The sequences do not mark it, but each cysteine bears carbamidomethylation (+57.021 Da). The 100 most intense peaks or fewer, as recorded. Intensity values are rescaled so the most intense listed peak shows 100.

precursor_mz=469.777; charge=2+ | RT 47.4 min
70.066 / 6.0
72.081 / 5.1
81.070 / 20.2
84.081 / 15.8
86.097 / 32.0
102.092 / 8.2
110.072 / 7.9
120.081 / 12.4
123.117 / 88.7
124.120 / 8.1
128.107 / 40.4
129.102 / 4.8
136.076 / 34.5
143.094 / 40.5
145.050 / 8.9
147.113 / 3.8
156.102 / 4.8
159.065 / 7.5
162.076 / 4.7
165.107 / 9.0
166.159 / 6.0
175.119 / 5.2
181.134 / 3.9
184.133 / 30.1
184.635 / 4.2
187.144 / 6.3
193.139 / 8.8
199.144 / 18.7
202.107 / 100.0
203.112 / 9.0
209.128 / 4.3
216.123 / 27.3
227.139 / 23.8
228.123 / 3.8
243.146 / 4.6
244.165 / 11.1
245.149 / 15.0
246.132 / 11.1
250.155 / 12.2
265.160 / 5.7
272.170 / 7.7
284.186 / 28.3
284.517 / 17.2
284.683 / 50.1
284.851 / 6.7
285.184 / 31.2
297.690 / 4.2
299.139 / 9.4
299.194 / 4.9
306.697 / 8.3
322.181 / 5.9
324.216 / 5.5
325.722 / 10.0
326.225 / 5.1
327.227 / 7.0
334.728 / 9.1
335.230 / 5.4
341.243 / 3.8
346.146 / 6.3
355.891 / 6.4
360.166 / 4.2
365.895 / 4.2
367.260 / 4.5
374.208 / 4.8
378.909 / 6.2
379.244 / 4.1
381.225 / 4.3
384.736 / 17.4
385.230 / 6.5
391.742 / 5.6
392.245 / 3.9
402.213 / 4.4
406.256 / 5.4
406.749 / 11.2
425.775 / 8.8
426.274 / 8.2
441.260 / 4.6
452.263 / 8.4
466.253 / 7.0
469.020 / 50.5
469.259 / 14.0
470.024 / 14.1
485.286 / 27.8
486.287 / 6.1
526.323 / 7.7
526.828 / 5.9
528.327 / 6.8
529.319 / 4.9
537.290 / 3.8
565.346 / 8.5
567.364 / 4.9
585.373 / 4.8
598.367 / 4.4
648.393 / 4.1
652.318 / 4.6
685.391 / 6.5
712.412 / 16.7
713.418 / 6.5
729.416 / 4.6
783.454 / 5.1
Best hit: [Acetyl]-LAFIAHPK [65%]
Precursor neutral mass: 937.539 Da
Ions assigned: 128.11 a1 | 86.10 Imm-L/I | 227.14 b2 | 199.14 a2 | 712.41 y6 | 84.08 Imm-K-NH3 | 120.08 Imm-F | 244.17 y2 | 565.35 y5 | 452.26 y4 | 110.07 Imm-H | 713.42 y6 iso1 | 70.07 Imm-P | 783.45 y7 | 129.10 y1-H2O | 156.10 b1 | 374.21 b3 | 209.13 b2-H2O | 381.23 y3 | 147.11 y1

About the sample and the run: Biological source: Mus musculus. Enzyme: trypsin. Spectra were recorded on Q Exactive HF using HCD fragmentation.